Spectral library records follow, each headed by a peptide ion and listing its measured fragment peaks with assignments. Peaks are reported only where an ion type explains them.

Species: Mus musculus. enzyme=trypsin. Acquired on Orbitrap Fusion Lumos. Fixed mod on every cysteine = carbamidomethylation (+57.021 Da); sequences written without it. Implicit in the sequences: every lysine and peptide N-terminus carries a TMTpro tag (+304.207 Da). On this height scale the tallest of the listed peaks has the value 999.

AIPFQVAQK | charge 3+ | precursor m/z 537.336
120.081	289	F immonium
143.118	12	internal VA-28
171.113	13	internal VA
200.103	16	internal AQ
200.139	25	internal QV-28
217.133	64	internal PF-28
226.163	12	y1^2
228.134	15	internal QV
245.128	60	internal PF
276.134	44	internal FQ
305.214	145	cleaved tag
348.257	45	a1
373.187	140	internal PFQ
376.252	344	b1
451.320	480	y1
461.341	71	a2
489.335	999	b2
561.368	25	y2-18
562.352	145	y2-17
579.378	160	y2
586.388	155	b3
633.389	16	y3-17
650.415	208	y3
705.462	60	a4
732.457	31	y4-17
733.456	292	b4
749.483	124	y4
833.520	21	a5
860.514	13	y5-17
861.514	108	b5
Match confidence: 0.99